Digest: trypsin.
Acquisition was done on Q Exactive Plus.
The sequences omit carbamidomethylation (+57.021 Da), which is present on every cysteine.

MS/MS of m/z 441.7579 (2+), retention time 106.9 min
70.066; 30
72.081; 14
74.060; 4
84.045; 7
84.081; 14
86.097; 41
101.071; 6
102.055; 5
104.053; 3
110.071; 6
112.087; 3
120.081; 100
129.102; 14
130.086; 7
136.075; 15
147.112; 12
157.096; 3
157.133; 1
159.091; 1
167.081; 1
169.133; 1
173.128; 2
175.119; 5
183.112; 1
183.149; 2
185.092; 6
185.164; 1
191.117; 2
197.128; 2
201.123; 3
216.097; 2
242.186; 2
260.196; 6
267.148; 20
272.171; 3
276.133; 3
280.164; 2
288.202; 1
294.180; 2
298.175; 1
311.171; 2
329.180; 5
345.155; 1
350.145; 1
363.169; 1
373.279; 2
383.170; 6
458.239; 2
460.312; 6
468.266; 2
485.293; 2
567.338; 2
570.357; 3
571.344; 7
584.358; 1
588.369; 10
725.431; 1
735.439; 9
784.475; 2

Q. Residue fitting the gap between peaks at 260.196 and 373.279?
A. The gap is 113.083, which matches leucine or isoleucine (L/I), residue mass 113.084.

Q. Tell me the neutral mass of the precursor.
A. 881.501 Da. Working: subtract the proton mass 1.00728 from the m/z, then multiply by 2.

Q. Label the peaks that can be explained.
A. 84.045 -> immonium Q-NH3 | 84.081 -> immonium K-NH3 | 86.097 -> immonium L/I | 101.071 -> immonium Q | 120.081 -> immonium F | 129.102 -> y1-H2O | 130.086 -> y1-NH3 | 147.112 -> y1 | 173.128 -> int. SL-CO | 183.112 -> int. SL-H2O | 201.123 -> int. SL | 216.097 -> int. QS | 242.186 -> y2-H2O | 260.196 -> y2 | 267.148 -> a2 | 276.133 -> int. FQ | 311.171 -> int. QSL-H2O | 329.180 -> int. QSL | 373.279 -> y3 | 460.312 -> y4 | 570.357 -> y5-H2O | 571.344 -> y5-NH3 | 588.369 -> y5 | 735.439 -> y6

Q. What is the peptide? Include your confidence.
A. FFQSLLK
Confidence in the match: very strong

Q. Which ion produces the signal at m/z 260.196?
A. m/z: 260.196 | Ion: y2 | Description: the last 2 residues (LK), charge 1+

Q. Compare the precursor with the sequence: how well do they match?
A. m/z (calc) = 441.7578; error = +0.2 ppm.

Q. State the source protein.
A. [F-actin]-monooxygenase MICAL1 (Mical1, Q8VDP3), residues 269 to 275 (shared; other genes: 1).

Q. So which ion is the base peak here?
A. m/z 120.081 is immonium F: the immonium ion of phenylalanine.